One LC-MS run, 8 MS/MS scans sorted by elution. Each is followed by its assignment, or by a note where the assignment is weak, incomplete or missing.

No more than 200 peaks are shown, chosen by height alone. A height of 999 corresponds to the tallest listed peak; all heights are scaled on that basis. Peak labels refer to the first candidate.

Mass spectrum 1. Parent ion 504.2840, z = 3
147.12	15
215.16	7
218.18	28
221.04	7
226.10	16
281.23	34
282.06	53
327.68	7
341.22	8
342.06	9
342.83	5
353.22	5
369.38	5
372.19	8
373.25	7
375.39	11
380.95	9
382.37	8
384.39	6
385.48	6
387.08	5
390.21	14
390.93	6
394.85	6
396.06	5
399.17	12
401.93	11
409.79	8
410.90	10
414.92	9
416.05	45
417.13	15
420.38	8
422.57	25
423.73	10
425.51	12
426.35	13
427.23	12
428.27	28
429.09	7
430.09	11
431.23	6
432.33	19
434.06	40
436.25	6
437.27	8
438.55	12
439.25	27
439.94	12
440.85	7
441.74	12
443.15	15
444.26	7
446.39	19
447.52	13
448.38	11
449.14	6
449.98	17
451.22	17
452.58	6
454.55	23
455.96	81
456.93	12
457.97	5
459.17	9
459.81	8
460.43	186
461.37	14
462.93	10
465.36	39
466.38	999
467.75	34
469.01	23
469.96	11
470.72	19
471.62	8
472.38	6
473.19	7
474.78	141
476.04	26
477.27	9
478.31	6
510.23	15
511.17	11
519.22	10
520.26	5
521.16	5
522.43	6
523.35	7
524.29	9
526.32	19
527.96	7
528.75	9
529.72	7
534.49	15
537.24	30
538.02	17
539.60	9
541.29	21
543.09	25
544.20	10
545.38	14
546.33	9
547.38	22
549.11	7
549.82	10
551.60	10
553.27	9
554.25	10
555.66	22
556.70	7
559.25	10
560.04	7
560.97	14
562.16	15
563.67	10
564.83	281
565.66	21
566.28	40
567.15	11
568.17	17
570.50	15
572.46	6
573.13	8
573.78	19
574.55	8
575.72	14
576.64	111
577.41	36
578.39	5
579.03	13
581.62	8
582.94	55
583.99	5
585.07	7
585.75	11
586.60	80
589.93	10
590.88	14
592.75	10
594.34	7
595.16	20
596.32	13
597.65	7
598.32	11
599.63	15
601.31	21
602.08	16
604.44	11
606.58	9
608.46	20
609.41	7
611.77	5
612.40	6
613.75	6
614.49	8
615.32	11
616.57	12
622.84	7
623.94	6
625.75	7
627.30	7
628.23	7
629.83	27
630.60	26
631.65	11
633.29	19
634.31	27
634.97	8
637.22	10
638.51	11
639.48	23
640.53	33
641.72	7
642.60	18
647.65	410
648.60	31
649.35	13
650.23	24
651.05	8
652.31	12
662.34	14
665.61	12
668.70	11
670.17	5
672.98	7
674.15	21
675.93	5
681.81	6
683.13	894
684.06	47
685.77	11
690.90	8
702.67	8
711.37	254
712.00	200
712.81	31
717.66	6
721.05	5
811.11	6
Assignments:
ion	m/z
b12++	683.13
b11++	647.65
b13++	711.37
b13+++	474.78
b12+++	455.96
y3	218.18
b7++	439.25
y7	634.31
Best match: SKKYRTIPVGYAGA
P(correct): 99%
Elemental formula: C69H111N19O19
Error: -0.1 ppm
Source protein: 1,3-beta-glucanosyltransferase gas2 (gas2, Q9USU5)

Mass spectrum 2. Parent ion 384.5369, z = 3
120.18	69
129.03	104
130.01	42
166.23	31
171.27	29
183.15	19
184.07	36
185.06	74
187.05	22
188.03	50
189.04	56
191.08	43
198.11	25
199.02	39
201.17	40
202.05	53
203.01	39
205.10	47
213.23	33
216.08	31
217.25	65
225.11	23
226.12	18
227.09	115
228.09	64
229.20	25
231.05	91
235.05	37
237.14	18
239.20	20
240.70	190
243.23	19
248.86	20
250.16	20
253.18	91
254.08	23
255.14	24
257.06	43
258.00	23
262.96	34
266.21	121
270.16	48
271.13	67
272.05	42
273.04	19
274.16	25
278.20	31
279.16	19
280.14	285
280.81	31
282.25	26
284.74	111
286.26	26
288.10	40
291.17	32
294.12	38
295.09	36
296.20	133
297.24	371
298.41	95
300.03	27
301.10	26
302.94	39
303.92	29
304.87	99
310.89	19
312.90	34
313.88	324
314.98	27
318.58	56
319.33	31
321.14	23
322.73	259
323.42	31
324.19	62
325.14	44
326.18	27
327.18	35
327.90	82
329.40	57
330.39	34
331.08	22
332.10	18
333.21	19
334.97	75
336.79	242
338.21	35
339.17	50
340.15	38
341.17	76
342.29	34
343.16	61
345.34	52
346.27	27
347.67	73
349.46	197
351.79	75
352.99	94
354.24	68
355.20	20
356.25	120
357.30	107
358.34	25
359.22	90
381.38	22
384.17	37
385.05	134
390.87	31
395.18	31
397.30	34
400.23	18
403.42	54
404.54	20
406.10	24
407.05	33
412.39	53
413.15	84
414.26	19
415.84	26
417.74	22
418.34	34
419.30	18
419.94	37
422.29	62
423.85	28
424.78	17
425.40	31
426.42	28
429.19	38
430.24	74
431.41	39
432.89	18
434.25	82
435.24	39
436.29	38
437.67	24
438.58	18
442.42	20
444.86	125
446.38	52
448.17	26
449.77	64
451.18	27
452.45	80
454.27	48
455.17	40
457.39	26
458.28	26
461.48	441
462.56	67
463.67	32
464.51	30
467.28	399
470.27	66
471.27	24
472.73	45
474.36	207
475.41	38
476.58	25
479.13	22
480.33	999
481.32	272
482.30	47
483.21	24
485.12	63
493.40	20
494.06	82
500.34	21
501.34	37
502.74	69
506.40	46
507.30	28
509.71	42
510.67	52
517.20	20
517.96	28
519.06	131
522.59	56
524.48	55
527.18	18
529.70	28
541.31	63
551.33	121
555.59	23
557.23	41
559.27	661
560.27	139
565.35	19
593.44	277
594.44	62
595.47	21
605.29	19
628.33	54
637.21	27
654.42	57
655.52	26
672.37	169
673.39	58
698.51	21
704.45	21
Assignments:
ion	m/z
y4	480.33
b5	559.27
y8++	461.48
y5++	297.24
b5++	280.14
y5	593.44
y4 iso1	481.32
b6++	336.79
y4++	240.70
b6	672.37
b5 iso1	560.27
y9++	519.06
y2	253.18
b2	231.05
b3	359.22
b4-NH3	413.15
b6-H2O++	327.90
b9++	494.06
y5 iso1	594.44
b6 iso1	673.39
b4-NH3 iso1	414.26
Best match: DDKAELVKSF
P(correct): 99%
Elemental formula: C51H82N12O18
Error: +1.6 ppm
Source protein: Alcohol dehydrogenase (adh1, P00332)

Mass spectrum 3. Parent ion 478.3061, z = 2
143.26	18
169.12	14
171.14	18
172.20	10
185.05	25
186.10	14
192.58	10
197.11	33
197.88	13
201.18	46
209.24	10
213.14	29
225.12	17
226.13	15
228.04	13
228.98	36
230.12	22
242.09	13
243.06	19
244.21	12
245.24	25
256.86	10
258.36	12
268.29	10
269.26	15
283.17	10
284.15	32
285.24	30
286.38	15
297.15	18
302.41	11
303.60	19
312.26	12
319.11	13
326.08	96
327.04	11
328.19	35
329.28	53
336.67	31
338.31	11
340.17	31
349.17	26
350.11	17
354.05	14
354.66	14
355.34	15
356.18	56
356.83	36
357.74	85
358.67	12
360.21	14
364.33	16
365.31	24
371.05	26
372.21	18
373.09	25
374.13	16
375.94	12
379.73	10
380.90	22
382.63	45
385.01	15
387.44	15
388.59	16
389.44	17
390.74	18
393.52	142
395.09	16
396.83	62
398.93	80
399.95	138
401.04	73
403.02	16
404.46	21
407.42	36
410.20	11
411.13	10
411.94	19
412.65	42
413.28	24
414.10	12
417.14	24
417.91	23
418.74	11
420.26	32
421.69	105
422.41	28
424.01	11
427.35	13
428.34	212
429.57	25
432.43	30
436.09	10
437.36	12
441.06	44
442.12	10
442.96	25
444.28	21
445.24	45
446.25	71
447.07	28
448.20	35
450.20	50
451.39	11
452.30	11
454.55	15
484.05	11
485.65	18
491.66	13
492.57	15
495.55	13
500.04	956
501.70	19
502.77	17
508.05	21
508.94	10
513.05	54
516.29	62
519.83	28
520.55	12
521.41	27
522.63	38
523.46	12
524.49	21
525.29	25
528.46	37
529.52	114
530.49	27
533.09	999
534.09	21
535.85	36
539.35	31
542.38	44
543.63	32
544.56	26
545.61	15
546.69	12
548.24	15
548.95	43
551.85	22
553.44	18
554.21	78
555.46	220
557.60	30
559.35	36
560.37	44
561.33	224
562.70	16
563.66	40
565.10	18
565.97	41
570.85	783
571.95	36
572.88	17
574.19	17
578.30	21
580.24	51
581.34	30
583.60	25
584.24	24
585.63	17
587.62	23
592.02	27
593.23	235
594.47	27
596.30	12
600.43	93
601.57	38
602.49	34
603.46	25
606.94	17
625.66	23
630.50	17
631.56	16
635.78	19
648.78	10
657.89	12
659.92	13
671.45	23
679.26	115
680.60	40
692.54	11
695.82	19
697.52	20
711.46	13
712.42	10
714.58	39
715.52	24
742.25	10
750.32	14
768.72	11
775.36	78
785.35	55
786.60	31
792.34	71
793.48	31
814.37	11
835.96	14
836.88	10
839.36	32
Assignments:
ion	m/z
b6	555.46
y7++	393.52
y4	529.52
y5	600.43
y6++	357.74
b4	356.18
y5 iso1	601.57
y4 iso1	530.49
y2	245.24
Best match: GLANAKRIL
P(correct): 90%
Elemental formula: C42H78N14O11
Error: +0.2 ppm
Source protein: NAD-dependent malic enzyme (mae2, P40375)

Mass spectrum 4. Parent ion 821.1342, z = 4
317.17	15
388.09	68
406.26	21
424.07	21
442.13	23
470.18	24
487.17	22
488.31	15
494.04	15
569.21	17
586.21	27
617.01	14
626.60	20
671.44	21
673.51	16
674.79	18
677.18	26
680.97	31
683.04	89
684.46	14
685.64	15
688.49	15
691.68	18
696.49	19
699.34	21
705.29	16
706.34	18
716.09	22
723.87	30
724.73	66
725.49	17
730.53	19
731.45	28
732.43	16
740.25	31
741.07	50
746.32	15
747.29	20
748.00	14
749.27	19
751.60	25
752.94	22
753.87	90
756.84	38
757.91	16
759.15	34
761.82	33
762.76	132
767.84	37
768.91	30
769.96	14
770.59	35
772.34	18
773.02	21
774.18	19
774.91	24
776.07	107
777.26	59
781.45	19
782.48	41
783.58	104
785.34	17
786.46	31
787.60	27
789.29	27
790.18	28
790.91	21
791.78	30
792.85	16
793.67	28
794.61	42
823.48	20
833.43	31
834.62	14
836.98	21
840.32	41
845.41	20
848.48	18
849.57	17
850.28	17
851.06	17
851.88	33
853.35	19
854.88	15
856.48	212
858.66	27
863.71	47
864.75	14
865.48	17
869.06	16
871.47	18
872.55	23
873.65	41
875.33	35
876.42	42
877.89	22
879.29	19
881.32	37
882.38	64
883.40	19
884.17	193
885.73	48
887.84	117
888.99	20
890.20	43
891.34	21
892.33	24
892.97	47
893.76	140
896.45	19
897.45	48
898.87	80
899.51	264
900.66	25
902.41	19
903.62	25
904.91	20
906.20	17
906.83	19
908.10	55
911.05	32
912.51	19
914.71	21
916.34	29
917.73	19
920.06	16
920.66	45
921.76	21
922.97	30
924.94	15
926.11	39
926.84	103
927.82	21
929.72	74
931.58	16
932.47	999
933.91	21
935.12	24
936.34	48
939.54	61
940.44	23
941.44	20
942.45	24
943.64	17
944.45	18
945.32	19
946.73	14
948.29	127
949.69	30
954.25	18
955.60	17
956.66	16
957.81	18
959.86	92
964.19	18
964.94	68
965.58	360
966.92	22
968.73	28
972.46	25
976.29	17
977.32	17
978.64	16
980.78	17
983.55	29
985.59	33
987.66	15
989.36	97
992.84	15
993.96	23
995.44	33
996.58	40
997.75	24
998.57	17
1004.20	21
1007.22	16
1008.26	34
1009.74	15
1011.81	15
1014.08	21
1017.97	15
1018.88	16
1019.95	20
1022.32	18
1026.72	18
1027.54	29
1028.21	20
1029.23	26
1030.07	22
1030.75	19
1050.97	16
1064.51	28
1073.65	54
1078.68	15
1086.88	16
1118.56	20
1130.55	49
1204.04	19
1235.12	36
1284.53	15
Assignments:
ion	m/z
y25+++	932.47
y26+++	965.58
y24+++	899.51
y23+++	856.48
y17++	884.17
y18++	948.29
y15++	776.07
y27+++	989.36
y13++	683.04
b4	388.09
b8	875.33
b6	586.21
b5	487.17
Best match: DSNAVVEC(cam)FNSYQ(deam)SEADPVSNASKALKHVN
P(correct): 55%
Close rivals: DSNAVVEC(cam)FNSYQSEADPVSNASKALKHVN isolated at M+1 (20%); DSNAVVEC(cam)FNSYQSEADPVSNASKALKHVN(deam) (10%); DSNAVVEC(cam)FN(deam)SYQSEADPVSNASKALKHVN (5%)
Source protein: Probable sulfite reductase [NADPH] flavoprotein component (SPCC584.01c, Q09878)

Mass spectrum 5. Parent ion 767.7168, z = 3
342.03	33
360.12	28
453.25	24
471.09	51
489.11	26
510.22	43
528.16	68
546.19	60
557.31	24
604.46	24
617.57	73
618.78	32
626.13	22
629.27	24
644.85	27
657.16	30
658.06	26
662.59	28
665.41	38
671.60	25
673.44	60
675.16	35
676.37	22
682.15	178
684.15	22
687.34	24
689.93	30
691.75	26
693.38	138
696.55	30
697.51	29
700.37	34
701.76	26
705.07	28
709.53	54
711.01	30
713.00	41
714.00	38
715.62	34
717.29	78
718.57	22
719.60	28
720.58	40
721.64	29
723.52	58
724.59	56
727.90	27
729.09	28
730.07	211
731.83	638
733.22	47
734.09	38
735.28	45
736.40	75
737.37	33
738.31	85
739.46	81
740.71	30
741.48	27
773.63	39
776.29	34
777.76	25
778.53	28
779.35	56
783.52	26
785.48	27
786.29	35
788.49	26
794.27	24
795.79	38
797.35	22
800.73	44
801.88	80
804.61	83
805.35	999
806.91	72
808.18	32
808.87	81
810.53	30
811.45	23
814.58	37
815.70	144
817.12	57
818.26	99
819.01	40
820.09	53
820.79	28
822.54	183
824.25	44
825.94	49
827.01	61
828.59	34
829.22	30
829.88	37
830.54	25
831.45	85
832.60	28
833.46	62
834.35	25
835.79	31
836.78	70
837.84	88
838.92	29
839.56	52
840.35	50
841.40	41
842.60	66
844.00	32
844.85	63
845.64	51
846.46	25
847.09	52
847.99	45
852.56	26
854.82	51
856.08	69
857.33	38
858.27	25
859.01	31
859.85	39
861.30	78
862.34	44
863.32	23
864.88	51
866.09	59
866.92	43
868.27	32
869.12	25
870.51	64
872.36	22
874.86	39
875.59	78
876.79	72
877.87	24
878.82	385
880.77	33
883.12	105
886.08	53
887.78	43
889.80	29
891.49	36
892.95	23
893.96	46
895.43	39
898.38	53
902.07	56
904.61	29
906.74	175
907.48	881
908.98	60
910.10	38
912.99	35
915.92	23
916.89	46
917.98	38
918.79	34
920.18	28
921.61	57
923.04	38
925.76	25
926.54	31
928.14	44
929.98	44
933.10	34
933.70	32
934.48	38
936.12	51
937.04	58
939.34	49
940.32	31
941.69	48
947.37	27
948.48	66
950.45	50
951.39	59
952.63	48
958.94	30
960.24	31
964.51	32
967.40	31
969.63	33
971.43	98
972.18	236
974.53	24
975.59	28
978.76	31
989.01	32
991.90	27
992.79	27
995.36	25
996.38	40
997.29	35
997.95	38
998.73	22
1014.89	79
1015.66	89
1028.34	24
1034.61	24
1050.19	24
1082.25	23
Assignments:
ion	m/z
y14++	805.35
y16++	907.48
y13++	731.83
y15++	878.82
y12++	682.15
b6 or y6-NH3	693.38
y17++	971.43
Best match: (ac)-DDSEGFFVEPTVLLSKNPKH
P(correct): 35%

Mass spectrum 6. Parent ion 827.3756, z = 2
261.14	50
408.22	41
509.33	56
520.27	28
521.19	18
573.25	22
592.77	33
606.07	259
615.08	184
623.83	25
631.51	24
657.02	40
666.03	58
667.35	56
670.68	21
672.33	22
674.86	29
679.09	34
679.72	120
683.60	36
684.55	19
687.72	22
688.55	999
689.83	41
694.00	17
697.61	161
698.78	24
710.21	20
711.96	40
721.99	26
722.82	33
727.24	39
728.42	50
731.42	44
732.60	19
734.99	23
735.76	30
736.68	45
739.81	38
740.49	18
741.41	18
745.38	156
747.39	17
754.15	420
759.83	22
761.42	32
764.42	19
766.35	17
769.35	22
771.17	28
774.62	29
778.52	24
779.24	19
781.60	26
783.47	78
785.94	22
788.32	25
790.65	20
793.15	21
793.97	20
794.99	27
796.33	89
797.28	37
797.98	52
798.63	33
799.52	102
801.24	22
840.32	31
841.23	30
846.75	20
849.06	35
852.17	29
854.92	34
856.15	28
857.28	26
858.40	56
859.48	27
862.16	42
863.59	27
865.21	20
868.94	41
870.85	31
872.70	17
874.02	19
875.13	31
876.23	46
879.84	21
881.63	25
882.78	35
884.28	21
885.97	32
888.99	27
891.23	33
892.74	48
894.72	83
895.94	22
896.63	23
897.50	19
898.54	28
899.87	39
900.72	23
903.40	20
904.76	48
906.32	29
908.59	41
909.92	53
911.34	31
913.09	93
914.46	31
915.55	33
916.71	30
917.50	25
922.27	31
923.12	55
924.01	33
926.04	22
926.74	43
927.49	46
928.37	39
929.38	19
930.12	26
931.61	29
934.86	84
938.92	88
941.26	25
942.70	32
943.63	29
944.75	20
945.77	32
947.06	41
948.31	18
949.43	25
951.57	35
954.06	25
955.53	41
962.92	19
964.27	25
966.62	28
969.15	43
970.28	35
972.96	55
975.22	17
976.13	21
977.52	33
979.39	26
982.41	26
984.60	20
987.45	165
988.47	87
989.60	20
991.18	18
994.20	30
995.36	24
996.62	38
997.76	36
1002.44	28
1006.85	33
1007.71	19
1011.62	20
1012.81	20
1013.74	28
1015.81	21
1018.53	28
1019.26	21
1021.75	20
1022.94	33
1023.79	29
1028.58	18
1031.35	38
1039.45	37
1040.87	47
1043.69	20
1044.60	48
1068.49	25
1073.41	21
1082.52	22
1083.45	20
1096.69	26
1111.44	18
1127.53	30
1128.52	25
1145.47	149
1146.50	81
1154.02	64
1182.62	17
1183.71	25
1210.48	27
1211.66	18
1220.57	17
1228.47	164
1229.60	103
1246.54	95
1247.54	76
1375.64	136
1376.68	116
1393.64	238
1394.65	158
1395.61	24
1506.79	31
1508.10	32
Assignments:
ion	m/z
b11-H2O++	688.55
b12++	754.15
b11	1393.64
b7	987.45
b10-H2O	1228.47
b11++	697.61
b11 iso1	1394.65
b9	1145.47
b11-H2O	1375.64
b11-H2O iso1	1376.68
b10-H2O iso1	1229.60
b10	1246.54
y7	796.33
b7 iso1	988.47
b9 iso1	1146.50
b10 iso1	1247.54
y4	509.33
b6	858.40
y2	261.14
y3	408.22
y7 iso1	797.28
b6 iso1	859.48
y8	982.41
b5	672.33
Best match: (ac)-DYLHTWEGTTFIE
P(correct): 65%

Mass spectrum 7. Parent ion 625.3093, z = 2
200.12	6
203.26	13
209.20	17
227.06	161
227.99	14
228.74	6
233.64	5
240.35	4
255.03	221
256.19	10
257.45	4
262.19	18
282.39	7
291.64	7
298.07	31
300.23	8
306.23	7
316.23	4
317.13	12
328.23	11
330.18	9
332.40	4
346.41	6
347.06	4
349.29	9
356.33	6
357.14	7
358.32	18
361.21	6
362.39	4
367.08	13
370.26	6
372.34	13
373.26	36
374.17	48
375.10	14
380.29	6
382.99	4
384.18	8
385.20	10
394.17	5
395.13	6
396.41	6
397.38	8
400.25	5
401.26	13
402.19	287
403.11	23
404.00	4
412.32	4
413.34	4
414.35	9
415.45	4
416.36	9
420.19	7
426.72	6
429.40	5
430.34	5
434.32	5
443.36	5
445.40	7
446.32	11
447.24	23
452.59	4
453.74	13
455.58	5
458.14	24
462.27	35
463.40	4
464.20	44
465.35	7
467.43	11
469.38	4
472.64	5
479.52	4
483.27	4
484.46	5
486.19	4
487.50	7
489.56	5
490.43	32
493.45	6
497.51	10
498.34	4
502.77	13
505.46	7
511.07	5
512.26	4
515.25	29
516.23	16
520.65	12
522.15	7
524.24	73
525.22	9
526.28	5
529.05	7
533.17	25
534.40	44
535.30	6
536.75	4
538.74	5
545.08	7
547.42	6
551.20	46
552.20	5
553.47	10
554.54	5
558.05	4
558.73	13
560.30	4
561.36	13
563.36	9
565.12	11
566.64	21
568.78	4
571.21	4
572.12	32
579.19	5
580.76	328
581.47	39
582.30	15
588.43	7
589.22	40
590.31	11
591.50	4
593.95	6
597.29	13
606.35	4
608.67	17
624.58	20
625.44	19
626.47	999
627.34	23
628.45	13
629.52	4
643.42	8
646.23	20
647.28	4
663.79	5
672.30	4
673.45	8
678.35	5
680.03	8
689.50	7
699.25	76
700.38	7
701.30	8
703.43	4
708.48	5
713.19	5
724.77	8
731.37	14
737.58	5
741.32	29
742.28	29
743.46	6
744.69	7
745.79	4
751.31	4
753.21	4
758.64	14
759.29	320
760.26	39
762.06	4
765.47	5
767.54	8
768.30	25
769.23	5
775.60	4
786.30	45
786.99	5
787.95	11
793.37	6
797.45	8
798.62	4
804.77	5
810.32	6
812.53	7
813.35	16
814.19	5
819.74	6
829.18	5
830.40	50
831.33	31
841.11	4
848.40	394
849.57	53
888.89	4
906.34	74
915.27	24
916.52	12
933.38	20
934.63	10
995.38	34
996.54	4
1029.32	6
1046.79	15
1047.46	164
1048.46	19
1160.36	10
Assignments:
ion	m/z
y8	848.40
b3	402.19
b2	255.03
b9	1047.46
a2	227.06
b6	699.25
y8 iso1	849.57
y8-H2O	830.40
a3	374.17
y5	551.20
b7	786.30
y4	464.20
y9	995.38
b7-H2O	768.30
y5-H2O	533.17
b8-H2O	915.27
b3 iso1	403.11
y4-NH3	447.24
b8	933.38
b9 iso1	1048.46
y3	317.13
b3-H2O	384.18
b6 iso1	700.38
y4 iso1	465.35
b7-H2O iso1	769.23
y5 iso1	552.20
y9 iso1	996.54
Best match: (+26)-DLFPEASFNLA
P(correct): 85%
Error: +1.1 ppm

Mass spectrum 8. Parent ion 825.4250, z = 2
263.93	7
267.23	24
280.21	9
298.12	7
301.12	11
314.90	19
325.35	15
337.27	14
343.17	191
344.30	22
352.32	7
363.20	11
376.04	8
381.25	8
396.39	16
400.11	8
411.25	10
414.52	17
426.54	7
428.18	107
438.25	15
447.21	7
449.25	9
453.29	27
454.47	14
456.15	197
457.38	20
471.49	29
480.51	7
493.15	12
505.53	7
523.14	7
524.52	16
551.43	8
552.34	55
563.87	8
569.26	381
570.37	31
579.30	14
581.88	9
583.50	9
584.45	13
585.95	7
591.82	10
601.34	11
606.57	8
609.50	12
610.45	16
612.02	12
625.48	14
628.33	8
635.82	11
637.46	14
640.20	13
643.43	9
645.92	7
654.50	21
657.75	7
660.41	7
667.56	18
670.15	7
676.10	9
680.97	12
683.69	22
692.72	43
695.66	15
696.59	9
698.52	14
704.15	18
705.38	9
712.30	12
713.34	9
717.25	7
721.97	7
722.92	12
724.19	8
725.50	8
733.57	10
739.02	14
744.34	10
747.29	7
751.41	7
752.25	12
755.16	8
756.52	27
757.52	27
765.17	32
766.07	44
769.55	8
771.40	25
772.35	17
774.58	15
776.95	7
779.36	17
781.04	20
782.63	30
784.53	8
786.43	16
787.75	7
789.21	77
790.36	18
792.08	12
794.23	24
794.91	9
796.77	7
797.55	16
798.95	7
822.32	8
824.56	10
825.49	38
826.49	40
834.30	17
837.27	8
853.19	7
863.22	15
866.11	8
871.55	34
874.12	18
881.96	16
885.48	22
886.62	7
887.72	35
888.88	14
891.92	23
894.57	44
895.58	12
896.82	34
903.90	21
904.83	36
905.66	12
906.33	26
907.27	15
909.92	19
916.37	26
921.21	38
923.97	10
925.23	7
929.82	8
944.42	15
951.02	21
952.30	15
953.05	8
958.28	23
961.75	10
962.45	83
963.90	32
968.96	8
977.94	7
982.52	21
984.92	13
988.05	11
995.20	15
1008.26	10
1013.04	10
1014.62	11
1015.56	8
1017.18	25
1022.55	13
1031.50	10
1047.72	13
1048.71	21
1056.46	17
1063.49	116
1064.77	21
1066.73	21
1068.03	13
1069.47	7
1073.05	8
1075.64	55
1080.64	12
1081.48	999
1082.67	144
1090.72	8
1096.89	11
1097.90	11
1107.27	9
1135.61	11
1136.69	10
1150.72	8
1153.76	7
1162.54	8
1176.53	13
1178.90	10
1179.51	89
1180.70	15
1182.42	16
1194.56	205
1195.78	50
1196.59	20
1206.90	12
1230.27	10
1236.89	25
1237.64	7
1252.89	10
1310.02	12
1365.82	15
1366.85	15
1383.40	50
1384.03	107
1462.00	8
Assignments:
ion	m/z
y10	1081.48
b5	569.26
y11	1194.56
b4	456.15
b3	343.17
y10 iso1	1082.67
y10-H2O	1063.49
a4	428.18
b11	1179.51
b5-NH3	552.34
b8	894.57
b7	765.17
b5 iso1	570.37
y4-H2O	453.29
y7	756.52
y2	267.23
y8	885.48
b11 iso1	1180.70
b8 iso1	895.58
y8 iso1	886.62
Best match: (ac)-DANIIPVETALGFFT
P(correct): 85%
Elemental formula: C77H116N16O24
Error: +0.4 ppm
Source protein: Acid phosphatase (pho1, P08091)

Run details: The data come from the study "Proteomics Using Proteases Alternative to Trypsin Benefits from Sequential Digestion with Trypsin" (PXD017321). The origin of the sample is Schizosaccharomyces pombe OY26. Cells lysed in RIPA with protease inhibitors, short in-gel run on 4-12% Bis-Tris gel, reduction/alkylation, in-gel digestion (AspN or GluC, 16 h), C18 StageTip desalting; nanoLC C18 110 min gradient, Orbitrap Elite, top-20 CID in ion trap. Sample conditions: strain: oy26; material: whole cell lysate; extract: in-gel digest with AspN. The proteins were cleaved with Asp-N. Recorded with CID fragmentation (instrument: LTQ Orbitrap Elite). Fragment tolerance: 0.5 m/z.